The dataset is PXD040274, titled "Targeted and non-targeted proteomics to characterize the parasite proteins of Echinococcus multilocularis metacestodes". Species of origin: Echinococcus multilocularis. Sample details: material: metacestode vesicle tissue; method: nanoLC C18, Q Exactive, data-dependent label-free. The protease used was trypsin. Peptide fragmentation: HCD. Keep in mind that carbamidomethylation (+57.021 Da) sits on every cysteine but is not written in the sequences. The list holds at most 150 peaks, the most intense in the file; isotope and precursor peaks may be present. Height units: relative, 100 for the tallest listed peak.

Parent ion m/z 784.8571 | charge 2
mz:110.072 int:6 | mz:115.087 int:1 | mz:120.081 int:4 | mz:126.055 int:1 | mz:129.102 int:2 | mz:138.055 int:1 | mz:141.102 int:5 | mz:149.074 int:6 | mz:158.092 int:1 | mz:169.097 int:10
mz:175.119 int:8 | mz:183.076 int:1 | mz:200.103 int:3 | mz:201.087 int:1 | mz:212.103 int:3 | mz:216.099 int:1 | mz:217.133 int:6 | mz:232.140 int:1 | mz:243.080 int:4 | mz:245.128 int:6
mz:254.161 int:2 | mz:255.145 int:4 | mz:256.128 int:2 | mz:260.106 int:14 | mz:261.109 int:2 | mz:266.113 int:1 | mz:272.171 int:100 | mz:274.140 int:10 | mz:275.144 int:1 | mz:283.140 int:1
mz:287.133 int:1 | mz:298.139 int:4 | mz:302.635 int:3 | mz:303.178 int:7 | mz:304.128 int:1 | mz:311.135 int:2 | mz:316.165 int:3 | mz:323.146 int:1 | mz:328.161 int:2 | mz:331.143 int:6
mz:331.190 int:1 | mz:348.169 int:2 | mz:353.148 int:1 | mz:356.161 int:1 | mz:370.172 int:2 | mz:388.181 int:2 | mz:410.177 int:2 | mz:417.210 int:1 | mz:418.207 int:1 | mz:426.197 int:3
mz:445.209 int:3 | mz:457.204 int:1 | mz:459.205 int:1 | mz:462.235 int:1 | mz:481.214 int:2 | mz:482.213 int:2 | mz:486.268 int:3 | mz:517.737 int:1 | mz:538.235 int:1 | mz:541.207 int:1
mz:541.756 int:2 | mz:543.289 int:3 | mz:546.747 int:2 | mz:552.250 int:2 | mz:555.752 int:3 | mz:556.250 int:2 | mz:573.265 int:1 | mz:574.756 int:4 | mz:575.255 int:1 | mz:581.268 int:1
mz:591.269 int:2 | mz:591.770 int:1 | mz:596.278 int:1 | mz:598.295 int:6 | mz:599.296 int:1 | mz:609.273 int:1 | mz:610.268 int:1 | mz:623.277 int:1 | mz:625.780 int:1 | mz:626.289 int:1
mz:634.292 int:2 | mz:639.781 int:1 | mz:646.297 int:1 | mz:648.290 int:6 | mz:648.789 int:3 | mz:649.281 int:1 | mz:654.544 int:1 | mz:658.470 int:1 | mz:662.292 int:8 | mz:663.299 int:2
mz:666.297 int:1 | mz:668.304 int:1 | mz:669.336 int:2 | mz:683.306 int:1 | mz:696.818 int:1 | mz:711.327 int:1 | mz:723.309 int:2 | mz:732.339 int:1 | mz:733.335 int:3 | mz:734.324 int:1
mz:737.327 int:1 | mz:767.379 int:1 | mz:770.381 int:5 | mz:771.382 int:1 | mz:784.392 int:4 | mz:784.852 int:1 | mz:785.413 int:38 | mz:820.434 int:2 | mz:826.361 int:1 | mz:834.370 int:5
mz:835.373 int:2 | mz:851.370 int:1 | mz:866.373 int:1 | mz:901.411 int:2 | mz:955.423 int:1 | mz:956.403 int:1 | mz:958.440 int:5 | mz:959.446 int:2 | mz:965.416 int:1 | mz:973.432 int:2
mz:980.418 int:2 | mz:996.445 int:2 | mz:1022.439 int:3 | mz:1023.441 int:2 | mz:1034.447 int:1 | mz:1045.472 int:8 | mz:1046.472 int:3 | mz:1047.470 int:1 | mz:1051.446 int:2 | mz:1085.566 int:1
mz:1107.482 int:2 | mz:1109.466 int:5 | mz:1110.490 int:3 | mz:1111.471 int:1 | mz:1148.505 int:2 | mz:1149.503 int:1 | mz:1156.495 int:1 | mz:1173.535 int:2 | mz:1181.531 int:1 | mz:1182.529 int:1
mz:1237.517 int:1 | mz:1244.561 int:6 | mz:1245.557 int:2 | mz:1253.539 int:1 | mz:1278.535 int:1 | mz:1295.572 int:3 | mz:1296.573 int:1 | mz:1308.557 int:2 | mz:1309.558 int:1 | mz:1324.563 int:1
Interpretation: FPAEQGNAASHANPAS
Certainty: 0.99
Modified residues: none; Chemical formula: C66H97N21O24; Precursor mass error: -1.2 ppm; Share of listed intensity explained: 19%; Bond coverage: 12 of 15; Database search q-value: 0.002; Precursor neutral mass: 1567.700 Da
Assignments: imm. H (110.072), imm. F (120.081), a2+ (217.133), b2+ (245.128), y3-H2O+ (256.128), y3+ (274.140), y3+ isotope (275.144), b3+ (316.165), y4-H2O+ (370.172), y4+ (388.181), a4+ (417.210), b4+ (445.209), b11-H2O++ (546.747), b11++ (555.752), b11++ isotope (556.250), b5+ (573.265), b12++ (591.269), b12++ isotope (591.770), y6+ (596.278), b13-NH3++ (639.781), b13++ (648.290), b13++ isotope (648.789), y7+ (683.306), b14++ (696.818), y15++ (711.327), b15++ (732.339), y8-NH3+ (737.327), parent++ (784.852), b10-H2O+ (955.423), b10-NH3+ (956.403), b10+ (973.432), y11+ (996.445), y12-NH3+ (1107.482), b11+ (1110.490), b12+ (1181.531), b12+ isotope (1182.529), y13+ (1253.539), b13-NH3+ (1278.535), b13+ (1295.572), b13+ isotope (1296.573)